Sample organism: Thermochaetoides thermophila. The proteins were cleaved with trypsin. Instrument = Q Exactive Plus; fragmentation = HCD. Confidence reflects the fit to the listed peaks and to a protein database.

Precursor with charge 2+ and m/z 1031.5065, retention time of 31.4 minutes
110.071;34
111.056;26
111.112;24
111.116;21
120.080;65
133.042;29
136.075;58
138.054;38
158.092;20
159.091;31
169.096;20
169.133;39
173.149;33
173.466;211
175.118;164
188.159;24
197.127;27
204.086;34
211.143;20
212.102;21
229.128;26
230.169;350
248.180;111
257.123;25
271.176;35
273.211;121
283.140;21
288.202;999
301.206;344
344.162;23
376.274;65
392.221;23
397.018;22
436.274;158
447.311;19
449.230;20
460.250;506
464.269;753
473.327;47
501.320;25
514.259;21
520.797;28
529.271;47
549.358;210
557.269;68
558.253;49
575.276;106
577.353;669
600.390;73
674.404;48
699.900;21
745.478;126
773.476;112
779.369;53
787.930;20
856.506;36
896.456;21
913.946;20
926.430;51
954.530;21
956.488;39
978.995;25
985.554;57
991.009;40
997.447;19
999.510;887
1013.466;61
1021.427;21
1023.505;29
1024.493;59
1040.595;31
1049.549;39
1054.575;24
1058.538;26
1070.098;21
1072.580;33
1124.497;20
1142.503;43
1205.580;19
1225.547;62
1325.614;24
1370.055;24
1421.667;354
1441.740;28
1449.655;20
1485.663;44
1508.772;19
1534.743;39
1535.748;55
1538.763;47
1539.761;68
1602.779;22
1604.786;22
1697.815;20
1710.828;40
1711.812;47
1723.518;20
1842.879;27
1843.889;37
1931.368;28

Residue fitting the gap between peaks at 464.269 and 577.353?
The spacing comes out at 113.084. That corresponds to leucine or isoleucine (L/I), residue mass 113.084.

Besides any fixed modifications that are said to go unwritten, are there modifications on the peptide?
Yes. Reportable: a TMT 6/10/11-plex tag on the N-terminus, oxidation on M6 and deamidation on N12.

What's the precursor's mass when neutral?
Taking the proton mass 1.00728 off the m/z and then multiplying by 2 gives 2060.998 Da.

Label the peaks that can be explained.
288.202: y2 | 999.510: precursor-64(2+) | 464.269: b2 | 577.353: b3 | 460.250: y4 | 1421.667: y13-64 | 230.169: whole tag | 301.206: b1 | 549.358: a3 | 175.118: y1 | 436.274: a2 | 745.478: a5 | 273.211: a1 | 773.476: b5 | 575.276: y5 | 557.269: y5-18 | 1539.761: b12-64 isotope | 120.080: Imm-F | 1225.547: y11-64 | 1013.466: y9 | 136.075: Imm-Y | 985.554: b7-64 | 1535.748: y14-64 isotope | 779.369: y7 | 926.430: y8 | 558.253: y5-17 | 674.404: b4 | 1538.763: b12-64 | 1485.663: y13 | 1142.503: y10 | 1534.743: y14-64 | 169.133: int(PV-28) | 1049.549: b7 | 856.506: b6-64 | 271.176: y2-17 | 1072.580: b8-64 | 197.127: int(PV) | 344.162: int(PVM[Oxidation]) | 1602.779: b12 | 1124.497: y10-18 | 1697.815: y15-64 | 158.092: y1-17 | 211.143: int(LP)

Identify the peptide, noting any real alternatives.
[TMT6plex]-AYLPVM[Oxidation]ESFGFN[Deamidated]GDLR, 99%